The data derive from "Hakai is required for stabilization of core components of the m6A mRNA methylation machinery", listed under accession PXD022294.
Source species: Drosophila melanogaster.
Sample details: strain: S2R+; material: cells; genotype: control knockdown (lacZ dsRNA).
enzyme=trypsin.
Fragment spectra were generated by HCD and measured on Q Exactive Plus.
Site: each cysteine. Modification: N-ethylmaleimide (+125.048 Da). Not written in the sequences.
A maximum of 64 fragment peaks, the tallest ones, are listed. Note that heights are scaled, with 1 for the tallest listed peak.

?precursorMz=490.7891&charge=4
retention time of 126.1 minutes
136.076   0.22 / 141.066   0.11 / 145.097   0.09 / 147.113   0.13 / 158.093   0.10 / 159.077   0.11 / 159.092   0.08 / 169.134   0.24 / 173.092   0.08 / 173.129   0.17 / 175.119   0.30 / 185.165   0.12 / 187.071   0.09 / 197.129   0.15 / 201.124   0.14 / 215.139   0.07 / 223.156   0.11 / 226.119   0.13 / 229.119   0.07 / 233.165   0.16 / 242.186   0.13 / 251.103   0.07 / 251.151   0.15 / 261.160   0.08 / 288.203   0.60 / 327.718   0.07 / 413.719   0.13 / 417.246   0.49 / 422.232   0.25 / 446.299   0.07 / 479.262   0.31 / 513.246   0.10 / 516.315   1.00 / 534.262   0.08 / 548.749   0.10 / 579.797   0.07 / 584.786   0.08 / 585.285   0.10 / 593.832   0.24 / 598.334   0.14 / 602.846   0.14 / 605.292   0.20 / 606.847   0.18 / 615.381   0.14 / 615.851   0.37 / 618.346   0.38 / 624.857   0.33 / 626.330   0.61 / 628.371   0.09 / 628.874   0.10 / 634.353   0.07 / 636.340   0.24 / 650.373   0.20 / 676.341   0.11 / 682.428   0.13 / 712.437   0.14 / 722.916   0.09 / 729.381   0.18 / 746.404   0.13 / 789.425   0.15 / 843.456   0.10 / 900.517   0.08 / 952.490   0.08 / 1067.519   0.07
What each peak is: 175.119 [y1]; 288.203 [y2]; 417.246 [y3]; 516.315 [y4]; 615.381 [y5]; 712.437 [y6]; 900.517 [y8]; 242.186 [b2]; 682.428 [b7]; 624.857 [b12++]; 722.916 [b14++]; 158.093 [y1-NH3]; 615.851 [b12-H2O++]
Rank 1: LKVGGNLIQHSTPVVELR, probability 0.99
Molecular formula: C87H150N26O25; Calculated monoisotopic mass: 1959.1265 Da; Error: +0.4 ppm; Share of listed intensity explained: 35%; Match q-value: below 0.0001; Neutral mass: 1959.127 Da; Residues whose order the peaks leave open: L1-K2, V3-L7, I8-H10, S11-T12
Apparently also in the isolation window: HILDFPQGDVTVK (3+, m/z 490.26): 147.113 [y1]; 251.151 [b2]; 446.299 [y4]; 479.262 [b4]; 618.346 [y6]; 626.330 [b5]; 746.404 [y7]; 843.456 [y8]